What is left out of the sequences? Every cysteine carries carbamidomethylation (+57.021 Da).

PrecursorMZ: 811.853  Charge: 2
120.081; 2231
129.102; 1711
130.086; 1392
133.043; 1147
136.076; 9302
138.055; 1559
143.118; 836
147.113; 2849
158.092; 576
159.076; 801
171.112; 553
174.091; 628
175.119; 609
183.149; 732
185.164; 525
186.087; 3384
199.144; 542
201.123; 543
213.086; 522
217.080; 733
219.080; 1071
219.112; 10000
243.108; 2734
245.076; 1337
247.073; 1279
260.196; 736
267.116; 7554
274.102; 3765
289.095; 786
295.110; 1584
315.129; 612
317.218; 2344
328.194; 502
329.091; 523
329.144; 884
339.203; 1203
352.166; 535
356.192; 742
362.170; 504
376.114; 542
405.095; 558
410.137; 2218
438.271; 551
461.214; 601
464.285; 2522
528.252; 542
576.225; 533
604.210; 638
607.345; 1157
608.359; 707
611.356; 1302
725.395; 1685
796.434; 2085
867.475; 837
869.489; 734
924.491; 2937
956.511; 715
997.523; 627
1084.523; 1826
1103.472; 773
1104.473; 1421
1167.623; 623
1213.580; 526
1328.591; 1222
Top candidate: YMDECGAANFFGIK
Reliability: 0.99
Elemental formula: C72H103N17O22S2
Bonds covered: 12 of 13
Neutral mass: 1621.691 Da
What each peak is:
120.081 → F immonium
129.102 → y1-H2O
130.086 → y1-NH3
133.043 → C(cam) immonium
136.076 → Y immonium
143.118 → GI-CO internal
147.113 → y1
158.092 → AN-CO internal
171.112 → GI internal
186.087 → AN internal
217.080 → DE-CO internal
219.080 → MD-CO internal
245.076 → DE internal
247.073 → MD internal
260.196 → y2
267.116 → a2
289.095 → CGA internal
295.110 → b2
317.218 → y3
352.166 → FFG internal
376.114 → MDE internal
410.137 → b3
464.285 → y4
611.356 → y5
725.395 → y6
796.434 → y7
867.475 → y8
924.491 → y9
1084.523 → y10
1328.591 → y12

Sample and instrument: Recorded for this sample: organism: human gut metagenome; material: feces. The peptides come from proteins digested with trypsin. Acquisition was done on Q Exactive HF.